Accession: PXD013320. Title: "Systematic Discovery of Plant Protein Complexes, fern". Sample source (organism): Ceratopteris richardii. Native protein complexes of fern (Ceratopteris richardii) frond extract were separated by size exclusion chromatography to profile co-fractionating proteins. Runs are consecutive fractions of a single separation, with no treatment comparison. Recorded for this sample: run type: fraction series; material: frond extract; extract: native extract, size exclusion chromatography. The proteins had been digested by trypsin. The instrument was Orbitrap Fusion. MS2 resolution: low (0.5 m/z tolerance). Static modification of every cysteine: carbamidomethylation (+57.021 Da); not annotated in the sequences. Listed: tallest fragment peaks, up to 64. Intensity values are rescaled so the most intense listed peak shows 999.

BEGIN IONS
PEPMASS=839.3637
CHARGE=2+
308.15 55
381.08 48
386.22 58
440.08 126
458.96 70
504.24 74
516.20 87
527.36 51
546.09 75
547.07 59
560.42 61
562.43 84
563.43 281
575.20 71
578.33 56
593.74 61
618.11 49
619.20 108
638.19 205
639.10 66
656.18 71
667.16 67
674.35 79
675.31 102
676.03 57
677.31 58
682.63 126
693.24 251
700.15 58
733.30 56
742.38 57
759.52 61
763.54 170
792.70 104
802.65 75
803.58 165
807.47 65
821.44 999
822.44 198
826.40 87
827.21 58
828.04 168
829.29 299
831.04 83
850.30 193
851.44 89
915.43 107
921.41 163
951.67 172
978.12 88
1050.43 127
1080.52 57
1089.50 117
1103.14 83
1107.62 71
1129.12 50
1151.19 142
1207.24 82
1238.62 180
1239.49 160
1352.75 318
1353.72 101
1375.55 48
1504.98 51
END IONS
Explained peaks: 763.54 is y6; 850.30 is y7 +S; 921.41 is y8 +A; 1050.43 is y9 +E; 1238.62 is y11 +ST; 1352.75 is y12 +N; 733.30 is y13++ +I; 440.08 is b4; 527.36 is b5 +S; 915.43 is b9; 1375.55 is b13; 308.15 is b3-H2O; 851.44 is y7 isotope; 1239.49 is y11 isotope; 1353.72 is y12 isotope
Putative IDs:
#1 DPINSTEASSEDEQR, 0.99
PTMs: none; Chemical formula: C65H104N20O32; Intensity explained: 25%; Organism: Ceratopteris richardii; Measured neutral mass: 1676.713 Da